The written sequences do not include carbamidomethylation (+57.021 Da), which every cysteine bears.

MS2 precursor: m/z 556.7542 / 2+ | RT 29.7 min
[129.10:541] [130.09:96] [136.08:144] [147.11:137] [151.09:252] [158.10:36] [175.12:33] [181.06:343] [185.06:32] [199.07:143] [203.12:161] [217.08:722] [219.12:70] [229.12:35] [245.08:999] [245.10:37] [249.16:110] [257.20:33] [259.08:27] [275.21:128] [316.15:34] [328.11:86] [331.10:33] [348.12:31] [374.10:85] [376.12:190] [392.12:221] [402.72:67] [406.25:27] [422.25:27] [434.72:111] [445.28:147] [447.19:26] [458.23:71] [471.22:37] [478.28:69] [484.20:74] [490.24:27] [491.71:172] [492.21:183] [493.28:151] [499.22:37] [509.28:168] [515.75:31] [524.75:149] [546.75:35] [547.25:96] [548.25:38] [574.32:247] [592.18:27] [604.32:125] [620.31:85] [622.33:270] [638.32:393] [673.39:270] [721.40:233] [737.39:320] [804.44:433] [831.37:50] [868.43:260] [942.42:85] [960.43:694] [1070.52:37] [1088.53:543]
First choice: DEMVESM(ox)KK - 0.50; DEM(ox)VESMKK - 0.45
Species: Homo sapiens
Identified fragments (best match): 147.11 is y1; 275.21 is y2; 422.25 is y3; 509.28 is y4; 638.32 is y5; 737.39 is y6; 868.43 is y7; 434.72 is y7++; 245.08 is b2; 376.12 is b3; 129.10 is y1-H2O; 130.09 is y1-NH3; 257.20 is y2-H2O; 445.28 is y4-CH4SO; 574.32 is y5-CH4SO; 620.31 is y5-H2O; 673.39 is y6-CH4SO; 804.44 is y7-CH4SO; 402.72 is y7-CH4SO++; 490.24 is y8-H2O++; 217.08 is a2; 348.12 is a3; 524.75 is parent-CH4SO++; 548.25 is parent-NH3++; 316.15 is internal VES; 492.21 is internal ESM(ox)K

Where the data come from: The sample originates from Homo sapiens. The fragments were produced by HCD.